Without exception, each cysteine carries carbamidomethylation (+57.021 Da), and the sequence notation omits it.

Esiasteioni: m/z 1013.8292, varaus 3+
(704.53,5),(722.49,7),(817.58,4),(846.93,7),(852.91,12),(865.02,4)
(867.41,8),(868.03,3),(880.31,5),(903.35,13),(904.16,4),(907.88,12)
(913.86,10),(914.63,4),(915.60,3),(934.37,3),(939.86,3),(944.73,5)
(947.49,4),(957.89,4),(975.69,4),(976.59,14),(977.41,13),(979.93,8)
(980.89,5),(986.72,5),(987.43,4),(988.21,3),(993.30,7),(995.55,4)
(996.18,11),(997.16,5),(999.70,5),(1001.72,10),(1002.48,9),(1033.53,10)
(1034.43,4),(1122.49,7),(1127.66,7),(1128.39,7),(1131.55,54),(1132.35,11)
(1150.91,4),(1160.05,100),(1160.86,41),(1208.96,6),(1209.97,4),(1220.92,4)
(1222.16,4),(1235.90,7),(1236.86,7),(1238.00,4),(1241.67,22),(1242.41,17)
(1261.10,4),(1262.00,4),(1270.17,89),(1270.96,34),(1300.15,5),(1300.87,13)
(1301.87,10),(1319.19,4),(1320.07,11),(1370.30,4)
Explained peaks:
852.91 → y15(2+)
976.59 → y17(2+)
1131.55 → y20(2+)
1160.05 → y21(2+)
1319.19 → y24(2+)
913.86 → y25(3+)
903.35 → y16(2+) or b16(2+)
Ranking: {"WDTVGYGPVLM(ox)TPSFHPGQYASVVTWK": 0.90}
Chemical formula: C143H203N33O39S; Calculated monoisotopic mass: 3038.4637 Da; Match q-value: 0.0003; Neutral mass: 3038.466 Da

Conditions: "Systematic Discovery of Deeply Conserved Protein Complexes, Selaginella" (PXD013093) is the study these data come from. The sample was prepared from Selaginella moellendorffii. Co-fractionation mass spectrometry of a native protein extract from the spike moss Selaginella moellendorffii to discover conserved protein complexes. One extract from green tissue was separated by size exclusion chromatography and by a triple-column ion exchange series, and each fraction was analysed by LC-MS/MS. The sample: run type: fraction series; material: green tissue; extract: native protein extract, size exclusion chromatography; fraction: SEC fraction 30. Protease used: trypsin. Spectra from Orbitrap Fusion Lumos. Fragment m/z values are accurate only to about 0.5.